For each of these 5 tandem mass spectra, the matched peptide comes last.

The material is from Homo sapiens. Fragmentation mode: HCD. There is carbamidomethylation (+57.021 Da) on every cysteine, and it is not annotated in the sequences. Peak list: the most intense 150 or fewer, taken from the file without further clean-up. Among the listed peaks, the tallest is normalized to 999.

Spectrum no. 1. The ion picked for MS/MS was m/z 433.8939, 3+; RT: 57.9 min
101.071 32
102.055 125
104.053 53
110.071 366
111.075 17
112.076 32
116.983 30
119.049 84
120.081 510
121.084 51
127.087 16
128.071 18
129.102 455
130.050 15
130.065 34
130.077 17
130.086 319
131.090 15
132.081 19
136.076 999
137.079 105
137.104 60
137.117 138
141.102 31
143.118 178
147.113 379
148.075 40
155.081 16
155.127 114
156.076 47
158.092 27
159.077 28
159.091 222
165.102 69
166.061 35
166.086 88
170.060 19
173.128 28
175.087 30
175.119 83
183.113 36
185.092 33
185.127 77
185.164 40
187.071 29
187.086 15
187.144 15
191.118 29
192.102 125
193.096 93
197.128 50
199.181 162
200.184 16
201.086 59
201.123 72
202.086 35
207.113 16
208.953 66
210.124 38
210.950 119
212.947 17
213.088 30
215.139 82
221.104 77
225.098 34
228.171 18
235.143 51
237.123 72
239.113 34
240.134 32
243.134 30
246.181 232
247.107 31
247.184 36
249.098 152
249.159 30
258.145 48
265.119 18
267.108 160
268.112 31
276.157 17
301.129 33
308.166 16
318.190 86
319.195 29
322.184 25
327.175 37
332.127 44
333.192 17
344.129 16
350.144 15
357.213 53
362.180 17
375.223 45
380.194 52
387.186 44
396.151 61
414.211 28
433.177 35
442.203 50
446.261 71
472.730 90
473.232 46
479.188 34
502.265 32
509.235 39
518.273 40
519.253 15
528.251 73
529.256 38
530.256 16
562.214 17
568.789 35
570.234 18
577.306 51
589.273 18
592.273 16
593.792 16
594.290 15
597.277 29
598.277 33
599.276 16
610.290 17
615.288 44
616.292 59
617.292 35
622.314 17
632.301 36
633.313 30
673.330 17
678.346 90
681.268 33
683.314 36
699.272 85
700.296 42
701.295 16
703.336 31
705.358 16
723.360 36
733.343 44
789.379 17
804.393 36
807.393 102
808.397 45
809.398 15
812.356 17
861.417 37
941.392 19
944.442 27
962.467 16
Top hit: LLEHETMAEVK, 99%
Labelled peaks: y1 at 147.113, y2 at 246.181, y3 at 375.223, y4 at 446.261, y5 at 577.306, y6 at 678.346, y7 at 807.393, y8 at 944.442, y8^2 at 472.730, y10^2 at 593.792, b5 at 622.314, b6 at 723.360, b6^2 at 362.180, y1-H2O at 129.102, y1-NH3 at 130.086, y2-H2O at 228.171, y3-H2O at 357.213, y7-H2O at 789.379, y9-H2O^2 at 528.251, b6-H2O at 705.358, a2 at 199.181, internal MAE at 332.127, internal LEH at 380.194, internal EHE at 396.151, internal ETMA at 433.177, internal LEHE at 509.235, imm(E) at 102.055, imm(M) at 104.053, imm(H) at 110.071, imm(H) iso1 at 111.075, y1-NH3 iso1 at 131.090, a2 iso1 at 200.184, y2 iso1 at 247.184, y8^2 iso1 at 473.232, y10^2 iso1 at 594.290, y7 iso1 at 808.397, y7 iso2 at 809.398

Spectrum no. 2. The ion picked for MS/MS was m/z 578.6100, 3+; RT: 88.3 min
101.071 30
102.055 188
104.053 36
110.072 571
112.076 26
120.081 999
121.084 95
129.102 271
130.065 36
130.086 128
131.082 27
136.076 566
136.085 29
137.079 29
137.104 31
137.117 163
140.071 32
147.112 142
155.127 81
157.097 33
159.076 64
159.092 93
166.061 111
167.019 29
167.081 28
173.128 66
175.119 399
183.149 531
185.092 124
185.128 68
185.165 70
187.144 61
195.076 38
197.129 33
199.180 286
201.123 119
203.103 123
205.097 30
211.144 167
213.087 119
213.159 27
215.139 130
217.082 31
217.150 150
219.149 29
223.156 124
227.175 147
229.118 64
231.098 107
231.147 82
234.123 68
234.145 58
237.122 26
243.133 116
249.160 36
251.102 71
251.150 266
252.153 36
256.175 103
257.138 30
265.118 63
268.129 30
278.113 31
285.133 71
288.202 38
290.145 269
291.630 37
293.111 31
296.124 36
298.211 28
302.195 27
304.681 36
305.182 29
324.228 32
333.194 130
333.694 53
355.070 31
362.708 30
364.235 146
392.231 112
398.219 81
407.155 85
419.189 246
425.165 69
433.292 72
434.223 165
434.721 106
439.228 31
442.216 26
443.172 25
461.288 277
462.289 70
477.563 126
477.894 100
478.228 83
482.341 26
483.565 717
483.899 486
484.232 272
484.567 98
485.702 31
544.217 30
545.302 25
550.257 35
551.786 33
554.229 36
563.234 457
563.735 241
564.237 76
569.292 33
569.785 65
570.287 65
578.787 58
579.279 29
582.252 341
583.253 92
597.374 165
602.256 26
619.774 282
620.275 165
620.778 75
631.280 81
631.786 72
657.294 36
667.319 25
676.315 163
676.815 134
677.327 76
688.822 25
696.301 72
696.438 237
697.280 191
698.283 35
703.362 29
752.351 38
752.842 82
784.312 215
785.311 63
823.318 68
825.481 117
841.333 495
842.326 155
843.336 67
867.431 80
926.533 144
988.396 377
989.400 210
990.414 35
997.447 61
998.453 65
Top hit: [+42.0106]-SRPIIHFGSDYEDR, 99%
Labelled peaks: y1 at 175.119, y2 at 290.145, y3 at 419.189, y4 at 582.252, y4^2 at 291.630, y5 at 697.280, y6 at 784.312, y7 at 841.333, y8 at 988.396, y9^2 at 563.234, y10^2 at 619.774, y11^2 at 676.315, y12^3 at 483.565, y7-H2O at 823.318, y8-H2O^2 at 485.702, y9-H2O^2 at 554.229, a1 at 102.055, internal PI-CO at 183.149, internal II-CO at 199.180, internal FG at 205.097, internal PI at 211.144, internal IH-CO at 223.156, internal II at 227.175, internal IH at 251.150, internal HF-CO at 257.138, internal YE-CO at 265.118, internal HF at 285.133, internal YE at 293.111, internal PII at 324.228, internal IIH at 364.235, internal IHF at 398.219, internal FGSD at 407.155, internal PIIH at 461.288, imm(H) at 110.072, imm(F) at 120.081, imm(Y) at 136.076, imm(F) iso1 at 121.084, imm(Y) iso1 at 137.079, internal IH iso1 at 252.153, internal PIIH iso1 at 462.289, y12^3 iso1 at 483.899, y12^3 iso2 at 484.232, y12^3 iso3 at 484.567, y9^2 iso1 at 563.735, y9^2 iso2 at 564.237, y4 iso1 at 583.253, y10^2 iso1 at 620.275, y10^2 iso2 at 620.778, y11^2 iso1 at 676.815, y5 iso1 at 698.283, y6 iso1 at 785.311, y8 iso1 at 989.400

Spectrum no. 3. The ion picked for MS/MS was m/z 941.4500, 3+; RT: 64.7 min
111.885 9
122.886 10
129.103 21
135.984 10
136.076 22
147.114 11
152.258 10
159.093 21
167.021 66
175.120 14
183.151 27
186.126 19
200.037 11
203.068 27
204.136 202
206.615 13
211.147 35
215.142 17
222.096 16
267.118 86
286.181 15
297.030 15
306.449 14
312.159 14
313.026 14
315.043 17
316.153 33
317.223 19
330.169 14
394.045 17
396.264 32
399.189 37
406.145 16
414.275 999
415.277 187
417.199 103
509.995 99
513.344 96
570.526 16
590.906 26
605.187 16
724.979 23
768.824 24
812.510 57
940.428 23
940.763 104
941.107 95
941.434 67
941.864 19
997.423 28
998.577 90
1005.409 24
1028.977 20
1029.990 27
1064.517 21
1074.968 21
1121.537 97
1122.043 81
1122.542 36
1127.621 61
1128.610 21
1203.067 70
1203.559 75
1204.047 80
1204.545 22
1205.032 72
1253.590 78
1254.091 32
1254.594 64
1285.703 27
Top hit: NSKEEDPPRMYCSTEGEWLVPIGK, 90%
Labelled peaks: y1 at 147.114, y2 at 204.136, y3 at 317.223, y4 at 414.275, y5 at 513.344, y7 at 812.510, y9 at 998.577, y10 at 1127.621, b20^2 at 1205.032, y1-H2O at 129.103, y2-H2O at 186.126, y4-H2O at 396.264, internal PI-CO at 183.151, internal PI at 211.147, imm(Y) at 136.076, imm(W) at 159.093, y4 iso1 at 415.277

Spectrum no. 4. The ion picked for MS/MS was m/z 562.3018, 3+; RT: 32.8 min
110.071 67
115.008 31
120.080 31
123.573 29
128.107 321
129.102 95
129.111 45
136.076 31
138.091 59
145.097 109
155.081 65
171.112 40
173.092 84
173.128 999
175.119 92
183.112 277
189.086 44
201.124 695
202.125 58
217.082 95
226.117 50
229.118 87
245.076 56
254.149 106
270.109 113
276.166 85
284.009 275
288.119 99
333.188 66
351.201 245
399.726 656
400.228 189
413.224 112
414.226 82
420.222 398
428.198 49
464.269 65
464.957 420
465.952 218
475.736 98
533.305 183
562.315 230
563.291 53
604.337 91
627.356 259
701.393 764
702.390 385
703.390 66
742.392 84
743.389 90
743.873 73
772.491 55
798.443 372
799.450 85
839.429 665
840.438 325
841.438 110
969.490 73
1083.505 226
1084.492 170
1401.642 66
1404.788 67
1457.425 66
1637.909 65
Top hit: SLVDKENTPPALSGTR, 99%
Labelled peaks: y1 at 175.119, y2 at 276.166, y3 at 333.188, y4 at 420.222, y5 at 533.305, y6 at 604.337, y7 at 701.393, y7^2 at 351.201, y8 at 798.443, y8^2 at 399.726, b2 at 201.124, b2-H2O at 183.112, a2 at 173.128, b2 iso1 at 202.125, y8^2 iso1 at 400.228, y7 iso1 at 702.390, y7 iso2 at 703.390, y8 iso1 at 799.450

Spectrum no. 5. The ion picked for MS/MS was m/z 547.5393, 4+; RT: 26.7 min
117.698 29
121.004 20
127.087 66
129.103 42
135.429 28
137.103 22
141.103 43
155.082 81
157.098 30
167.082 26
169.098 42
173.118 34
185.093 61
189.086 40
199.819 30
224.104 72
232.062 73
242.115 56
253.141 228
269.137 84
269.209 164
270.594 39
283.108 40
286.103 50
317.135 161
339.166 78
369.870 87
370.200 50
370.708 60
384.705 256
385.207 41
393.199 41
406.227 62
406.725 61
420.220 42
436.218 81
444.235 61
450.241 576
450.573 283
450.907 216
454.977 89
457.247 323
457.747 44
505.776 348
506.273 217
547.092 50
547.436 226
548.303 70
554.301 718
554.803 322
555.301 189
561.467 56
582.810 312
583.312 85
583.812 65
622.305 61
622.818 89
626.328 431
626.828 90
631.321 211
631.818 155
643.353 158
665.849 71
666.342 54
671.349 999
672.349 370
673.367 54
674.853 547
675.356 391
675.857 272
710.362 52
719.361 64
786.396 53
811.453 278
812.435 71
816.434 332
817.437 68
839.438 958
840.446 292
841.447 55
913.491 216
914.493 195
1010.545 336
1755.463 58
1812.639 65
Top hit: TIRGDGAPAPSGPPPPGSGRASGK, 90%
Labelled peaks: y9 at 816.434, y10 at 913.491, y10^2 at 457.247, y11 at 1010.545, y11^2 at 505.776, y12^2 at 554.301, y12^3 at 369.870, y13^2 at 582.810, y14^2 at 626.328, y15^2 at 674.853, y15^3 at 450.241, y21^4 at 454.977, b7 at 671.349, b8^2 at 384.705, b9 at 839.438, b9^2 at 420.220, y1-H2O at 129.103, y15-H2O^2 at 665.849, y15-NH3^2 at 666.342, a7 at 643.353, internal GP-CO at 127.087, internal AP-CO at 141.103, internal GP at 155.082, internal PS-CO at 157.098, internal PS-H2O at 167.082, internal AP at 169.098, internal PS at 185.093, internal PSG-H2O at 224.104, internal PSG at 242.115, internal PSGP at 339.166, internal PSGPP at 436.218, b8^2 iso1 at 385.207, y15^3 iso1 at 450.573, y15^3 iso2 at 450.907, y10^2 iso1 at 457.747, y11^2 iso1 at 506.273, y12^2 iso1 at 554.803, y12^2 iso2 at 555.301, y13^2 iso1 at 583.312, y13^2 iso2 at 583.812, y14^2 iso1 at 626.828, b7 iso1 at 672.349, y15^2 iso1 at 675.356, y15^2 iso2 at 675.857, y9 iso1 at 817.437, b9 iso1 at 840.446, b9 iso2 at 841.447, y10 iso1 at 914.493